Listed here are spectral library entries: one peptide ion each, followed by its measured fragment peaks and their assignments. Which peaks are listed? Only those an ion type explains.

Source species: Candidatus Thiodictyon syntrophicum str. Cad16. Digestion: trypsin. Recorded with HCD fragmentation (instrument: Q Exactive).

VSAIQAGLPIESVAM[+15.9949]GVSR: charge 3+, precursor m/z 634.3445
636.311, 100 y6
572.314, 89 y6-CH4SO
183.149, 60 int. LP-CO
822.410, 54 y8
418.239, 53 y4
758.414, 52 y8-CH4SO
951.453, 51 y9
340.185, 49 int. PIE
740.427, 44 b8
565.274, 43 y5
240.134, 40 b3-H2O
627.343, 36 b7
211.143, 35 int. LP
501.277, 32 y5-CH4SO
1161.591, 29 y11
262.150, 27 y2
169.097, 25 b2-H2O
887.457, 24 y9-CH4SO
258.144, 20 b3
159.112, 12 a2
175.118, 12 y1
499.288, 12 b5
1097.593, 11 y11-CH4SO
343.233, 11 a4
735.374, 11 y7
722.414, 10 b8-H2O
581.297, 10 y11++
187.107, 10 b2
712.437, 10 a8
671.380, 9 y7-CH4SO
427.218, 9 int. PIES
371.228, 9 b4
242.149, 8 int. IQ
837.474, 8 b9
609.329, 8 b7-H2O
318.660, 7 y6++
370.208, 6 int. IQAG
200.103, 6 int. QA
245.125, 5 y2-NH3
Conf.: 99%

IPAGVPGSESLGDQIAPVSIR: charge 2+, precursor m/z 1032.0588
1625.849, 100 y16
438.270, 46 b5
325.186, 44 int. PAGV
410.276, 41 a5
813.429, 40 y16++
571.356, 36 y5
226.118, 19 int. PAG
339.202, 18 b4
642.393, 18 y6
883.540, 15 y8
1055.581, 15 y10
211.144, 7 b2
975.511, 6 y20++
183.149, 6 a2
1255.705, 6 y12
375.234, 6 y3
169.097, 6 int. PA
311.207, 5 a4
371.156, 5 int. PGSE
804.426, 4 y16-H2O++
175.119, 3 y1
228.134, 3 int. AGV
242.114, 3 int. PGS
141.102, 3 int. PA-CO
Conf.: 99%

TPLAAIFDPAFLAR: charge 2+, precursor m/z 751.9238
674.398, 100 y6
1120.617, 32 y10
936.495, 31 y8
1049.580, 24 y9
1191.652, 23 y11
454.266, 23 b5
211.144, 17 int. PL
312.192, 15 b3
353.217, 15 int. PLAA
199.108, 8 b2
789.423, 8 y7
1304.734, 7 y12
436.255, 7 b5-H2O
383.229, 7 b4
175.119, 7 y1
294.181, 6 b3-H2O
657.367, 6 y6-NH3
365.217, 6 b4-H2O
171.113, 5 a2
120.081, 5 immonium F
183.149, 4 int. PL-CO
282.180, 3 int. PLA
256.165, 3 int. LAA
Conf.: 99%

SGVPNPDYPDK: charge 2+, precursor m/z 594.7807
734.337, 100 y6
522.256, 53 y4
945.428, 44 y8
473.219, 28 y8++
359.192, 26 y3
147.113, 23 y1
848.377, 16 y7
130.086, 15 y1-NH3
129.102, 14 y1-H2O
244.129, 13 b3
Conf.: 99%

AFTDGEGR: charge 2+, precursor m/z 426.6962
120.081, 100 immonium F
191.118, 78 a2
634.279, 75 y6
418.205, 55 y4
232.140, 31 y2
533.232, 26 y5
219.113, 22 b2
175.119, 13 y1
382.173, 5 y7-H2O++
781.344, 4 y7
249.122, 3 int. FT
308.638, 3 y6-H2O++
221.128, 3 int. FT-CO
158.092, 2 y1-NH3
157.108, 2 y1-H2O
Conf.: 99%

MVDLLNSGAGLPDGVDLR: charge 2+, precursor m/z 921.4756
288.202, 100 y2
771.398, 99 y7
346.142, 89 b3
1270.632, 81 y13
1069.563, 61 y11
941.503, 54 y9
559.319, 50 y5
1156.594, 42 y12
459.225, 39 b4
203.120, 28 a2
342.202, 25 int. DLL
431.232, 20 a4
231.115, 19 b2
175.119, 19 y1
1383.720, 18 y14
186.087, 17 int. GAG
1012.537, 11 y10
328.186, 9 int. VDL
229.118, 8 int. DL
201.123, 8 int. DL-CO
403.228, 6 y3
Conf.: 99%